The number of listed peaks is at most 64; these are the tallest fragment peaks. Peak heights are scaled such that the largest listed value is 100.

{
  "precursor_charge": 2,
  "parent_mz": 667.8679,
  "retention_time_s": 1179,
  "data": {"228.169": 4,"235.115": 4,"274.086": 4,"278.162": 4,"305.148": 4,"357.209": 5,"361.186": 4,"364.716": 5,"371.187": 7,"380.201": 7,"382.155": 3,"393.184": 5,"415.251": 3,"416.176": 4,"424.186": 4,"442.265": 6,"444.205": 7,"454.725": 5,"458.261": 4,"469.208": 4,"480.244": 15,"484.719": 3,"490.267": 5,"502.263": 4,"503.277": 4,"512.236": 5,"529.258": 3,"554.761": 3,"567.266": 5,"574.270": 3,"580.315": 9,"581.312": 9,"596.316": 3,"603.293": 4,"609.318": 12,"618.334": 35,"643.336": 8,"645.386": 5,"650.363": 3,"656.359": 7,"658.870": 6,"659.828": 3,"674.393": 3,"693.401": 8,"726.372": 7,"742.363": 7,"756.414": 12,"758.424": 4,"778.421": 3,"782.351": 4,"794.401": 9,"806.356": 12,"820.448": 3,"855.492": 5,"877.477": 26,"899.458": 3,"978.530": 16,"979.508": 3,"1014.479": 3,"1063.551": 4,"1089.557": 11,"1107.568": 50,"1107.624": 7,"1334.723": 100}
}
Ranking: {"VKETGQIVTTMK": "near certain"}
Modified residues: none | Molecular formula: C57H103N15O19S | Monoisotopic mass: 1333.7275 Da | Cleavages seen: 8 of 11 | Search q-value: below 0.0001 | From protein: protein-glutamine gamma-glutamyltransferase (f13a1b, A0A8D0D3Z2) | Residues: 627-638 | Neutral mass: 1333.721 Da | Order not shown by the fragments: T9-K12
Peak identities: 228.169 -> b2; 357.209 -> b3; 361.186 -> y3-18; 415.251 -> internal-IVTT; 416.176 -> internal-ETGQ; 442.265 -> internal-QIVT; 458.261 -> b4; 480.244 -> y4; 609.318 -> y11-18^2; 618.334 -> y11^2; 643.336 -> b6; 658.870 -> prec-18^2; 674.393 -> y6-18; 756.414 -> b7; 820.448 -> y7; 855.492 -> b8; 877.477 -> y8; 978.530 -> y9; 1089.557 -> y10-18; 1107.568 -> y10; 1334.723 -> prec

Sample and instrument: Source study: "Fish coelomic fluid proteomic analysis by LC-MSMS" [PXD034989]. The protease here was trypsin. Acquisition instrument: timsTOF Pro.